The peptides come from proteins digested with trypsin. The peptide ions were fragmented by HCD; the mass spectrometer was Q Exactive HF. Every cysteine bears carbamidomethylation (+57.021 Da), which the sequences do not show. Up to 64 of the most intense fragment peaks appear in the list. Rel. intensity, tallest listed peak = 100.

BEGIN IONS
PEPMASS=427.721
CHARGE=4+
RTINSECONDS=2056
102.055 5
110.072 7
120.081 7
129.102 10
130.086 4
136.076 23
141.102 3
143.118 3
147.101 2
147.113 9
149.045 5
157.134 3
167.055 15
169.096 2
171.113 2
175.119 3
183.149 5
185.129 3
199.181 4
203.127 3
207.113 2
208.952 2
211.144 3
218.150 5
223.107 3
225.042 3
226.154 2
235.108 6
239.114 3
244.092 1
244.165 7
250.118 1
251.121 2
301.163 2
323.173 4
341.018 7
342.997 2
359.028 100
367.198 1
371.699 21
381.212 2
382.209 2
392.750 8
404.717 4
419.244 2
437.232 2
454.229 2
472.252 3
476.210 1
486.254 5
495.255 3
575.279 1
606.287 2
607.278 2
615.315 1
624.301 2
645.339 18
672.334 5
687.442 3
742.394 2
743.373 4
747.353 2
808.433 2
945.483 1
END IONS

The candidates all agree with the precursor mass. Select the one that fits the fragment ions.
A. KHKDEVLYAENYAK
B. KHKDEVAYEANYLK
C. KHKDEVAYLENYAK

The answer is C. Matched b and y ions by option: 6 for A, 4 for B and 8 for C.

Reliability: strong, 90%
Labelled peaks: y1 (147.113); y2 (218.150); y3 (381.212); y4 (495.255); y5 (624.301); b7 (808.433); b7(2+) (404.717); b8(2+) (486.254); y1-H2O (129.102); y1-NH3 (130.086); y5-H2O (606.287); y5-NH3 (607.278); E immonium (102.055); H immonium (110.072); Y immonium (136.076)